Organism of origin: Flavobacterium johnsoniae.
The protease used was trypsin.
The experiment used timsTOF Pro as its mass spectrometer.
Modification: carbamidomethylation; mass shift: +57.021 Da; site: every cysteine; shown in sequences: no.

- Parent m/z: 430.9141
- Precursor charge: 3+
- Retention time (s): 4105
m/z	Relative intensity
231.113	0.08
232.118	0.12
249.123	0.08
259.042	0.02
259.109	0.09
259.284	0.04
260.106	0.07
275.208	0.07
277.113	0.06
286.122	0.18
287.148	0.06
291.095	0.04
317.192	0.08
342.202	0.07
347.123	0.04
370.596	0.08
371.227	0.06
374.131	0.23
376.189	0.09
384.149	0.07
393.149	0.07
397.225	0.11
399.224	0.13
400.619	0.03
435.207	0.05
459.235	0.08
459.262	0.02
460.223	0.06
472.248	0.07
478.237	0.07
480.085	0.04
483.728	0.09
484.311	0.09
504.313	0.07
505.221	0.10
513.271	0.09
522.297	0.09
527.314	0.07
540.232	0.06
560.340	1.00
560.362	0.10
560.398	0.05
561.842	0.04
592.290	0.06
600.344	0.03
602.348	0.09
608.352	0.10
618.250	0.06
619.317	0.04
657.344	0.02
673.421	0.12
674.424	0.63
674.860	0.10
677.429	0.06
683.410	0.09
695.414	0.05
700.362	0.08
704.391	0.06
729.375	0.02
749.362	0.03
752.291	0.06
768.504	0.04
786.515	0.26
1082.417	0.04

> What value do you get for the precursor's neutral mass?
A neutral mass of 1289.720 Da follows from (m/z − 1.00728) × 3.

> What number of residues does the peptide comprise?
Residues: 11.

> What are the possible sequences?
EFDILIGDIKK
Probability: 99%

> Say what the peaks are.
249.123 a(2), 259.109 b(2)-H2O, 275.208 y(2), 277.113 b(2), 342.202 DIL internal, 374.131 b(3)-H2O, 399.224 LIGD internal, 505.221 b(4), 560.340 y(5), 673.421 y(6), 768.504 y(7)-H2O, 786.515 y(7)

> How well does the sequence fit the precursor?
The expected m/z is 430.9150, making the error -2.0 ppm.

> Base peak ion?
The ion y(5) gives the peak at m/z 560.340; it corresponds to the last 5 residues (GDIKK), charge 1+.